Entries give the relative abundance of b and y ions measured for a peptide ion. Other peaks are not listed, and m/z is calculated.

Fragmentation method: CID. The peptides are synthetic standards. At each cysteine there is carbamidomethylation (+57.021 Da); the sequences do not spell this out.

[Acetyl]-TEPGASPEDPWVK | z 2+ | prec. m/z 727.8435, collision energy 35
[427.182,0.040] [b4+];[498.219,0.060] [b5+];[529.313,0.080] [y4+];[585.251,0.090] [b6+];[591.793,1.000] [y11++];[644.340,0.020] [y5+];[656.314,0.100] [y12++];[870.436,0.240] [y7+];
[926.374,0.030] [b9+];[957.468,0.160] [y8+];[1028.505,0.010] [y9+];[1182.579,0.030] [y11+];[1308.574,0.080] [b12+]

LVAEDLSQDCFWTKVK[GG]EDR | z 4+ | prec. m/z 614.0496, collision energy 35
[213.160,0.030] [b2+];[495.272,0.030] [y7++];[528.266,0.010] [b5+];[533.252,0.010] [y11+++];[575.939,0.020] [y12+++];[588.312,0.060] [y8++];[604.949,0.040] [y13+++];[641.350,0.020] [b6+];
[642.644,0.010] [y14+++];[661.326,0.030] [y4+];[680.986,0.020] [y15+++];[724.000,0.020] [y16+++];[741.862,0.040] [y10++];[747.680,1.000] [y17+++];[760.395,0.030] [y5+];[780.702,0.030] [y18+++];
[799.375,0.040] [y11++];[863.404,0.020] [y12++];[906.920,0.060] [y13++];[963.462,0.010] [y14++];[1020.976,0.030] [y15++]

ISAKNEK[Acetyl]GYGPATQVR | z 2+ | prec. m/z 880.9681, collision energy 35
[274.187,0.020] [y2+];[400.255,0.050] [b4+];[402.246,0.070] [y3+];[503.294,0.120] [y4+];[514.298,0.080] [b5+];[545.780,0.010] [b10++];[559.801,0.010] [y10++];[574.331,0.020] [y5+];
[624.323,0.020] [y11++];[629.825,0.060] [b12++];[643.341,0.140] [b6+];[671.383,0.390] [y6+];[680.349,0.010] [b13++];[681.344,0.020] [y12++];[728.405,0.850] [y7+];[745.392,0.350] [y13++];
[780.910,0.510] [y14++];[813.446,0.330] [b7+];[824.426,0.320] [y15++];[870.468,0.080] [b8+];[891.468,0.240] [y8+];[948.490,1.000] [y9+];[1033.531,0.350] [b9+];[1090.553,0.160] [b10+];
[1118.595,0.580] [y10+];[1247.638,0.330] [y11+];[1258.643,0.090] [b12+];[1359.690,0.070] [b13+];[1361.681,0.660] [y12+];[1487.749,0.040] [b14+];[1489.776,0.020] [y13+];[1560.813,0.010] [y14+];
[1586.817,0.110] [b15+]

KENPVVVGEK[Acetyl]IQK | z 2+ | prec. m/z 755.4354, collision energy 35
[258.145,0.130] [b2+];[275.171,0.120] [y2+];[372.188,0.190] [b3+];[372.716,0.030] [y6++];[383.727,0.050] [b7++];[388.255,0.070] [y3+];[412.237,0.050] [b8++];[422.250,0.040] [y7++];
[469.241,0.020] [b4+];[471.785,0.040] [y8++];[476.759,0.030] [b9++];[521.319,0.030] [y9++];[558.361,0.200] [y4+];[561.811,0.050] [b10++];[568.309,0.200] [b5+];[569.845,0.170] [y10++];
[618.353,0.090] [b11++];[626.867,0.250] [y11++];[667.377,0.400] [b6+];[682.383,0.070] [b12++];[687.404,0.110] [y5+];[691.388,0.200] [y12++];[744.425,1.000] [y6+];[766.446,0.290] [b7+];
[823.467,0.050] [b8+];[843.493,0.850] [y7+];[942.562,0.660] [y8+];[952.510,0.180] [b9+];[1041.630,0.070] [y9+];[1122.615,0.110] [b10+];[1138.683,0.980] [y10+];[1235.699,0.430] [b11+];
[1252.726,0.430] [y11+];[1363.758,0.320] [b12+];[1381.769,0.280] [y12+]

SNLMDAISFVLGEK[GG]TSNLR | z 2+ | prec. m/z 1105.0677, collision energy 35
[402.246,0.040] [y3+];[446.207,0.030] [b4+];[489.278,0.100] [y4+];[566.309,0.060] [y9++];[590.326,0.190] [y5+];[615.844,0.020] [y10++];[632.271,0.060] [b6+];[732.894,0.140] [y12++];
[745.355,0.130] [b7+];[789.436,0.010] [y13++];[810.409,0.060] [b14++];[832.387,0.350] [b8+];[860.932,0.060] [b15++];[882.468,0.090] [y15++];[904.448,0.040] [b16++];[961.506,0.290] [y7+];
[979.455,0.100] [b9+];[1004.530,0.110] [y17++];[1018.528,1.000] [y8+];[1061.552,0.400] [y18++];[1078.524,0.330] [b10+];[1131.612,0.560] [y9+];[1191.608,0.130] [b11+];[1230.680,0.430] [y10+];
[1248.629,0.010] [b12+];[1377.749,0.310] [y11+];[1464.781,0.870] [y12+];[1577.865,0.220] [y13+];[1619.810,0.050] [b14+];[1648.902,0.050] [y14+];[1720.857,0.050] [b15+];[1763.929,0.060] [y15+];
[1807.890,0.020] [b16+];[1894.969,0.020] [y16+];[1921.932,0.020] [b17+]

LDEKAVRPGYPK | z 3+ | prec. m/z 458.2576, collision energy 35
[147.113,0.037] [y1+];[229.118,0.241] [b2+];[244.166,0.111] [y2+];[358.161,0.056] [b3+];[359.206,0.074] [y6++];[407.229,0.204] [y3+];[408.740,0.185] [y7++];[444.259,0.389] [y8++];
[486.256,0.019] [b4+];[508.306,0.370] [y9++];[557.293,0.074] [b5+];[561.303,0.148] [y5+];[565.304,0.722] [b10++];[572.827,1.000] [y10++];[613.830,0.185] [b11++];[630.341,0.907] [y11++];
[656.361,0.019] [b6+];[717.404,0.037] [y6+];[816.473,0.037] [y7+];[887.510,0.074] [y8+]

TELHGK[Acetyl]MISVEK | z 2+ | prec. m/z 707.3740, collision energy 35
[231.098,0.050] [b2+];[276.155,0.090] [y2+];[344.182,0.020] [b3+];[353.694,0.020] [y6++];[354.687,0.020] [b6++];[375.224,0.120] [y3+];[438.747,0.020] [y7++];[462.256,0.290] [y4+];
[467.257,0.010] [y8++];[476.750,0.020] [b8++];[481.241,0.210] [b4+];[520.266,0.030] [b9++];[535.787,0.750] [y9++];[538.262,0.090] [b5+];[569.800,0.030] [b10++];[575.340,0.280] [y5+];
[592.329,0.970] [y10++];[634.321,0.080] [b11++];[656.850,0.100] [y11++];[839.408,0.130] [b7+];[876.486,0.160] [y7+];[933.507,1.000] [y8+];[952.492,0.270] [b8+];[1039.524,0.120] [b9+];
[1070.566,0.280] [y9+];[1138.593,0.130] [b10+];[1183.650,0.090] [y10+];[1267.635,0.230] [b11+]

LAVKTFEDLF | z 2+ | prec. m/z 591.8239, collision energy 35
[185.128,0.060] [b2+];[279.170,0.070] [y2+];[284.197,0.050] [b3+];[394.197,0.040] [y3+];[395.229,0.030] [b7++];[412.292,0.050] [b4+];[452.742,0.190] [b8++];[499.763,0.030] [y8++];
[509.284,0.550] [b9++];[513.340,0.110] [b5+];[523.240,0.060] [y4+];[535.282,0.030] [y9++];[660.408,0.100] [b6+];[670.308,0.070] [y5+];[771.356,0.080] [y6+];[789.451,0.180] [b7+];
[899.451,0.090] [y7+];[904.477,0.600] [b8+];[998.519,0.210] [y8+];[1017.562,1.000] [b9+];[1069.556,0.020] [y9+]

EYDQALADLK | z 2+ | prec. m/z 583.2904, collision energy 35
[260.197,0.240] [y2+];[280.176,0.010] [y5++];[293.113,0.030] [b2+];[375.224,0.550] [y3+];[379.724,0.030] [y7++];[408.140,0.030] [b3+];[437.237,0.110] [y8++];[446.261,1.000] [y4+];
[536.199,0.060] [b4+];[559.345,0.550] [y5+];[607.236,0.040] [b5+];[630.382,0.440] [y6+];[720.320,0.080] [b6+];[758.441,0.170] [y7+];[791.357,0.050] [b7+];[873.468,0.150] [y8+];
[906.384,0.120] [b8+];[1019.468,0.050] [b9+];[1036.531,0.020] [y9+]

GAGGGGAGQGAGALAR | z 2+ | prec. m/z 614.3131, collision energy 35
[175.119,0.046] [y1+];[186.087,0.031] [b3+];[243.109,0.062] [b4+];[246.156,0.169] [y2+];[300.130,0.108] [b5+];[357.152,0.108] [b6+];[359.240,0.292] [y3+];[372.212,0.046] [y8++];
[428.189,0.154] [b7+];[430.277,0.169] [y4+];[436.241,0.046] [y10++];[464.752,0.077] [y11++];[485.210,0.215] [b8+];[487.299,0.462] [y5+];[493.262,0.215] [y12++];[521.773,0.246] [y13++];
[550.284,0.662] [y14++];[558.336,0.262] [y6+];[585.802,0.215] [y15++];[670.290,0.108] [b10+];[741.327,0.200] [b11+];[743.416,0.200] [y8+];[798.349,0.092] [b12+];[800.437,1.000] [y9+];
[869.386,0.154] [b13+];[871.474,0.292] [y10+];[928.496,0.169] [y11+];[982.470,0.154] [b14+];[985.517,0.123] [y12+];[1042.539,0.031] [y13+];[1053.507,0.108] [b15+];[1099.560,0.062] [y14+]